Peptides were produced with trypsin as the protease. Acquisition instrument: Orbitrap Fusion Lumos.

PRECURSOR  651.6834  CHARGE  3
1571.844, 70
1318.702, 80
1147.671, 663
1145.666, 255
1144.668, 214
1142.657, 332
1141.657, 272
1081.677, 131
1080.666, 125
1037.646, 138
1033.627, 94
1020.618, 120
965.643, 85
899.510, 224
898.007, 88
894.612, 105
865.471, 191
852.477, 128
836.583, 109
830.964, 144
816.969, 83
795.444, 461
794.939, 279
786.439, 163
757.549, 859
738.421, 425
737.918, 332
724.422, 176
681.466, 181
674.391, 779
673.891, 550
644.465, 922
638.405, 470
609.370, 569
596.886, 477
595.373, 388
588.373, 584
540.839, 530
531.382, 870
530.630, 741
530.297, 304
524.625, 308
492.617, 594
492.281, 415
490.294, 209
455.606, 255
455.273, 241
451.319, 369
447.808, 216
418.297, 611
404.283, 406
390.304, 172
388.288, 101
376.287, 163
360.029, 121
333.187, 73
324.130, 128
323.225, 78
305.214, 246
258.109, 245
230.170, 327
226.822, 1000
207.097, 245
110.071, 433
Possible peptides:
1. (+304.21)-ILILHADHEQNASTS | confident, 99%
Elemental formula: C78[13C]7H138N22[15N]2O28; Theoretical neutral mass: 1952.0288 Da; Backbone bonds with an ion: 12 of 14; Cleavage: one end was not made by the enzyme
Peak annotations: 207.10 -> y_2 +TS, 418.30 -> b_1 +(+304.21)-I, 531.38 -> b_2 +L, 644.47 -> b_3 +I, 757.55 -> b_4 +L, 894.61 -> b_5 +H, 447.81 -> b_5++, 965.64 -> b_6 +A, 1080.67 -> b_7 +D, 540.84 -> b_7++, 609.37 -> b_8++ +H, 673.89 -> b_9++ +E, 737.92 -> b_10++ +Q, 794.94 -> b_11++ +N, 1571.84 -> b_11-NH3, 390.30 -> a_1, 324.13 -> HAD internal, 110.07 -> H immonium, 305.21 -> cleaved tag, 674.39 -> b_9++ 13C, 738.42 -> b_10++ 13C, 795.44 -> b_11++ 13C, 1081.68 -> b_7 13C